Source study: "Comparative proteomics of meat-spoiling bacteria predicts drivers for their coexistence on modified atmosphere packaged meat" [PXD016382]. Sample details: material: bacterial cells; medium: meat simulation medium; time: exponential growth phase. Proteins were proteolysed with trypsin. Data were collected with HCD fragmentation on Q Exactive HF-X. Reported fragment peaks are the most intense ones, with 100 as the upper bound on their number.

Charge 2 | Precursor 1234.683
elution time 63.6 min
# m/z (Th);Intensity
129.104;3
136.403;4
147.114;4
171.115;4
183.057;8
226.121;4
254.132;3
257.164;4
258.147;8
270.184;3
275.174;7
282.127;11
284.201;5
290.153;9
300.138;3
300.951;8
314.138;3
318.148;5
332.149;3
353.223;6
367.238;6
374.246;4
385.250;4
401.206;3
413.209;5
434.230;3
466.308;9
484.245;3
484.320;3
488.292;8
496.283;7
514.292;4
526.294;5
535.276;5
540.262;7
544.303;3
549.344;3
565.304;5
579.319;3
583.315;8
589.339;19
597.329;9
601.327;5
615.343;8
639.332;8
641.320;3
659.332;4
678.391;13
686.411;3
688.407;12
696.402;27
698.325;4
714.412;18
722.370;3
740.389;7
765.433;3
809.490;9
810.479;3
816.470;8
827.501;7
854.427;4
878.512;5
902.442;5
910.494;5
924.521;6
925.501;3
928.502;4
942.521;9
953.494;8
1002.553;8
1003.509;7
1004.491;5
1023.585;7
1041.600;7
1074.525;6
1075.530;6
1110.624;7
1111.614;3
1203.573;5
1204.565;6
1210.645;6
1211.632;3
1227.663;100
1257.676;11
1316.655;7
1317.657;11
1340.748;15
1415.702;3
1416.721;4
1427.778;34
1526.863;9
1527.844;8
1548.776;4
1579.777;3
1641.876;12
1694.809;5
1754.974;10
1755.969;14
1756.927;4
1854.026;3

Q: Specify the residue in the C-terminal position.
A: Lysine, written K.

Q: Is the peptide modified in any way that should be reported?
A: None to report.

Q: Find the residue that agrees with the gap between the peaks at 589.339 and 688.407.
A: The distance between the peaks is 99.068, which fits the residue mass of valine (V), 99.068.

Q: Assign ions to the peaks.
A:
147.114 → y1
275.174 → y2
374.246 → y3
488.292 → y4
589.339 → y5
688.407 → y6
816.470 → y7
1002.553 → y8
1227.663 → y10
1340.748 → y11
1427.778 → y12
1526.863 → y13
1641.876 → y14
1754.974 → y15
1854.026 → y16
171.115 → b2
284.201 → b3
385.250 → b4
514.292 → b5
615.343 → b6
714.412 → b7
827.501 → b8
942.521 → b9
1041.600 → b10
129.104 → y1-H2O
257.164 → y2-H2O
258.147 → y2-NH3
1210.645 → y10-NH3
367.238 → b4-H2O
496.283 → b5-H2O
597.329 → b6-H2O
696.402 → b7-H2O
809.490 → b8-H2O
924.521 → b9-H2O
1023.585 → b10-H2O
1110.624 → b11-H2O
226.121 → int. PQ
314.138 → int. TET-H2O
332.149 → int. TET
540.262 → int. PQWQ
639.332 → int. PQWQV
1755.969 → y15 isotope

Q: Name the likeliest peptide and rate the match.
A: GLITETVLDVSLPQWQVTNVQK
Match probability: 90%

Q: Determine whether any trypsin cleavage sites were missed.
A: None present.